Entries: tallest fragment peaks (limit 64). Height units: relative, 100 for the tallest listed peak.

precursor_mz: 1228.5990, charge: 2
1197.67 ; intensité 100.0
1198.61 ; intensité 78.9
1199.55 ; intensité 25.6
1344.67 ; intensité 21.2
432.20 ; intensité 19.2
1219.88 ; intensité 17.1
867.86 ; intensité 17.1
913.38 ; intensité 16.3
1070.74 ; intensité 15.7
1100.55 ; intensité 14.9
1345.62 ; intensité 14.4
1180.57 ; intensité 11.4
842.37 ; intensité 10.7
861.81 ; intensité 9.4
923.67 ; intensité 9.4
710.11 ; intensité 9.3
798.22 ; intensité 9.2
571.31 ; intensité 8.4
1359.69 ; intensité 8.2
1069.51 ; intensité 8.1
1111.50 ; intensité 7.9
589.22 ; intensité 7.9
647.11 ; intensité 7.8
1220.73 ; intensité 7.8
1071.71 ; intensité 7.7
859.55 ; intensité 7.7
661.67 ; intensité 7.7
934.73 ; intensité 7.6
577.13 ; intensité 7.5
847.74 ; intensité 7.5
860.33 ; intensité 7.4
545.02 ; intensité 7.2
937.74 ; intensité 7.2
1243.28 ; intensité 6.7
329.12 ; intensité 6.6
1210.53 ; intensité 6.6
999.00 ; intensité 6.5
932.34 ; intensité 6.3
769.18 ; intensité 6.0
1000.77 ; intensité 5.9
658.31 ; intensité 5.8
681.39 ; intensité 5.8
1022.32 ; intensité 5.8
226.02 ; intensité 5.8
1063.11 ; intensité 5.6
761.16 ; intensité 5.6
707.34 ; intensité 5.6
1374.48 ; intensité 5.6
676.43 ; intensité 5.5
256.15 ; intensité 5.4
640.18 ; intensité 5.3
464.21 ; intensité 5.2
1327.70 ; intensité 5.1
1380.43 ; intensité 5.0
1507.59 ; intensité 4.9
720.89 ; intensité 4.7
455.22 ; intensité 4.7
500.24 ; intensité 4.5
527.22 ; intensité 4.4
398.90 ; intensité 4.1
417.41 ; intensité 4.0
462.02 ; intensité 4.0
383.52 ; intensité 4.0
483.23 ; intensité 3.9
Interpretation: SLDTTASTTAYFPPGATLNDREK - 0.90
Mods: none
Error: -1.3 ppm
Backbone bonds with an ion: 6 of 22
From protein: DnaJ homolog subfamily C member 10 (Dnajc10, Q9DC23)
Position in protein: 303-325
Taxon: Mus musculus
Measured neutral mass: 2455.183 Da
Peak identities: y3 at 432.20, b5-H2O at 500.24, b6-H2O at 571.31, b6 at 589.22, b7-H2O at 658.31, b7 at 676.43, y10 at 1100.55, y11-NH3 at 1180.57, y11 at 1197.67, y11 13C at 1198.61, precursor-H2O^2+ at 1219.88, y12-NH3 at 1327.70, y12 at 1344.67, y12 13C at 1345.62

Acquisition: Derived from Mus musculus. Experimental condition: strain: C57BL/6; material: jejunum enterocytes. The enzyme used for digestion was trypsin. Peptides were fragmented with HCD. Expect fragment mass errors of up to 0.5 m/z.